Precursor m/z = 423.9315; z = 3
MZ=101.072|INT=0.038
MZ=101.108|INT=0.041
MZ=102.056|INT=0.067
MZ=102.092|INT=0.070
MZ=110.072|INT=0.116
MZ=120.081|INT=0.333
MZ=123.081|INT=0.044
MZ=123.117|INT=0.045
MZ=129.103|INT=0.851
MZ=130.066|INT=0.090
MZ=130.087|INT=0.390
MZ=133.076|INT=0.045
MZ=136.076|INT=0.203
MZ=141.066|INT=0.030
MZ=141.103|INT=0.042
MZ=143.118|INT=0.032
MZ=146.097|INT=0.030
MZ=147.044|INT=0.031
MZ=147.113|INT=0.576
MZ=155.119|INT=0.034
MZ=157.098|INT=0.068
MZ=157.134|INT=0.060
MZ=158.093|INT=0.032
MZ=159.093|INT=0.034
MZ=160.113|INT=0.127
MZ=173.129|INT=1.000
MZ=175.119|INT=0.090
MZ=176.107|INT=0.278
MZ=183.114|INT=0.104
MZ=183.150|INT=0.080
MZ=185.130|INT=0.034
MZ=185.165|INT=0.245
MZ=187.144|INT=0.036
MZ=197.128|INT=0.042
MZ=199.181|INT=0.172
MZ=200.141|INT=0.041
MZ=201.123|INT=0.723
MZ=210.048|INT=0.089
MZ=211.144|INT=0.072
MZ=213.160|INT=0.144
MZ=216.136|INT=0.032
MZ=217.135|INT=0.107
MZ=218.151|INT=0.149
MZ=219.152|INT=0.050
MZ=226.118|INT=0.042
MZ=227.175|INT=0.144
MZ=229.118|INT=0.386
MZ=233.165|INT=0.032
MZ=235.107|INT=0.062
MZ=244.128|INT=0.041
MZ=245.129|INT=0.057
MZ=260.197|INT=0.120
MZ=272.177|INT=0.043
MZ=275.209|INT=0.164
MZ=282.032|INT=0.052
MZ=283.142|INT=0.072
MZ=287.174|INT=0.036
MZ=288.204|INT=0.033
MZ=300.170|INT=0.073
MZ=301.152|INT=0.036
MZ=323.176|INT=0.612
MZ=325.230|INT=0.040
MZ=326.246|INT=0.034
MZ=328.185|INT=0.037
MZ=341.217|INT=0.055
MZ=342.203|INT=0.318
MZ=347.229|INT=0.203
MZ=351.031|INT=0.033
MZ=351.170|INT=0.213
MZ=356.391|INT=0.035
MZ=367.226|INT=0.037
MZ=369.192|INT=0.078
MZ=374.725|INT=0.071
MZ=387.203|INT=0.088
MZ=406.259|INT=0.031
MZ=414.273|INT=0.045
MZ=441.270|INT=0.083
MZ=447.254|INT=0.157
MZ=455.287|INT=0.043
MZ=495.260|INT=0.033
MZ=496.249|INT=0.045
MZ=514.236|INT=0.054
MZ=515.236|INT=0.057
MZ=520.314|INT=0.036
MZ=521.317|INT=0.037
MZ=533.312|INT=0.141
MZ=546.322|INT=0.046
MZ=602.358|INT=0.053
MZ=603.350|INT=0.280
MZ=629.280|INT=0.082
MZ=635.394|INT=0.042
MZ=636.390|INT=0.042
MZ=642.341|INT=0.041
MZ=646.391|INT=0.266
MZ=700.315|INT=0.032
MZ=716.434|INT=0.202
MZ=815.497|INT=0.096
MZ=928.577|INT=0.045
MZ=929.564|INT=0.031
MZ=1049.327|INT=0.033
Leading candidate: IDILVLGVGDKK
Assignment confidence: high, 99%
Competing matches: none close
Mods: none; Monoisotopic mass: 1268.7704 Da; Explained intensity: 37%; Source protein: NADH dehydrogenase [ubiquinone] 1 alpha subcomplex assembly factor 3 (nuaf-3, Q93931); Taxon: Caenorhabditis elegans; Measured neutral mass: 1268.773 Da
Fragment ions: immonium K at 101.11, y(1)-H2O+ at 129.10, y(1)-NH3+ at 130.09, y(1)+ at 147.11, a(2)+ at 201.12, b(2)+ at 229.12, y(2)+ at 275.21, int GDK at 301.15, int ILV at 326.25, b(3)+ at 342.20, int DILV at 441.27, y(4)+ at 447.25, b(4)+ at 455.29, y(5)+ at 546.32, y(6)+ at 603.35, p++ at 635.39, y(7)+ at 716.43, y(8)+ at 815.50, y(9)+ at 928.58

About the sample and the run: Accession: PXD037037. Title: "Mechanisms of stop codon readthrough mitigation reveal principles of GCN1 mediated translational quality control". The study covers Caenorhabditis elegans and Homo sapiens. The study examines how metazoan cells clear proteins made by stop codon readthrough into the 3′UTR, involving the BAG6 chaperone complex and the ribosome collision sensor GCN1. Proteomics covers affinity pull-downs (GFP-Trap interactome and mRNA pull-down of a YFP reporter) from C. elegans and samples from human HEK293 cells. Proteolytic enzyme: trypsin. Which instrument and fragmentation? Q Exactive HF and HCD.